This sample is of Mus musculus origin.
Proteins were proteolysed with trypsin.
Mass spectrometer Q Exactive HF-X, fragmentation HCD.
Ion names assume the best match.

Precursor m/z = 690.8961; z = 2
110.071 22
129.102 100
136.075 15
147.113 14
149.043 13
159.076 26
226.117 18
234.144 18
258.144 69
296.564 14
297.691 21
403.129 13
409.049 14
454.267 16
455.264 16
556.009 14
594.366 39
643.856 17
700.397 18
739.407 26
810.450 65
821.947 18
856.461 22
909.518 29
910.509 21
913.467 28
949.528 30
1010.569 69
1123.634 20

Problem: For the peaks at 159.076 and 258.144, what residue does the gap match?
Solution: Difference 99.068, in line with valine (V) (residue mass 99.068).

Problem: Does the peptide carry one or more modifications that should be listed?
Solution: Nope.

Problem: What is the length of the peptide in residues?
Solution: Peptide length = 13 residues.

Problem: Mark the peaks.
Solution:
y1 +K 147.11
y2 +S 234.14
y6 739.41
y7 +A 810.45
y8 +V 909.52
y8^2 455.26
y9 +T 1010.57
y10 +L 1123.63
b2 +TG 159.08
b3 +V 258.14
y1-H2O 129.10
b5-H2O 454.27
Imm-Y 136.08

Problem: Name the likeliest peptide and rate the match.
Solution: TGVLTVASYRVSK, very high

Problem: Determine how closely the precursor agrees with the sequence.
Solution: The calculated value is m/z 690.8959, and the resulting error is +0.3 ppm.